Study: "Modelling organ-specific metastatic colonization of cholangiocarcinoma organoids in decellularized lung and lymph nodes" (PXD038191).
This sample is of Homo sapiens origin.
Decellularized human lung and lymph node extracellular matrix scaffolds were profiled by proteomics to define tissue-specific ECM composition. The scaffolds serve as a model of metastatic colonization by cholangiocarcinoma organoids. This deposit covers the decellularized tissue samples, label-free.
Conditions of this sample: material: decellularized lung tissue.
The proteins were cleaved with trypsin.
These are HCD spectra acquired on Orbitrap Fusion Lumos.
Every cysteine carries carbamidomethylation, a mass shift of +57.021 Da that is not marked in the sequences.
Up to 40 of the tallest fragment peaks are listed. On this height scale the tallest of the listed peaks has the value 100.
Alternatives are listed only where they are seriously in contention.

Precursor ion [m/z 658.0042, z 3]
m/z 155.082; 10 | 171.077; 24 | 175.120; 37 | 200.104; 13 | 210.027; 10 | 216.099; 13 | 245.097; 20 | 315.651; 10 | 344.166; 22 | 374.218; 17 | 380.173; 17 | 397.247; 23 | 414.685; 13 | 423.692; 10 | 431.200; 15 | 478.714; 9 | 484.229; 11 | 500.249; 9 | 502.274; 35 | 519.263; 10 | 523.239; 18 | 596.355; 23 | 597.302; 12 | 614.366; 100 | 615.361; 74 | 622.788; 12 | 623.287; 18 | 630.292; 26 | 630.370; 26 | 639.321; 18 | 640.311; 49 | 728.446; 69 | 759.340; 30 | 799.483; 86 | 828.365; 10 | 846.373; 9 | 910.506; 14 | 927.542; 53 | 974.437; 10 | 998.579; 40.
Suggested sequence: PM[Oxidation]VSAQESQAQAILQQAR, 0.55 or P[Oxidation]MVSAQESQAQAILQQAR, 0.45
Neutral mass: 1970.991 Da
Fragment annotation, assuming the first:
799.483,y7
615.361,y5
728.446,y6
927.542,y8
998.579,y9
175.120,y1
502.274,y4
759.340,b7
630.292,b6
344.166,b3
245.097,b2
374.218,y3
431.200,b4
200.104,internal AQ
216.099,internal SQ
484.229,b5-H2O
974.437,b9
828.365,b8-H2O
846.373,b8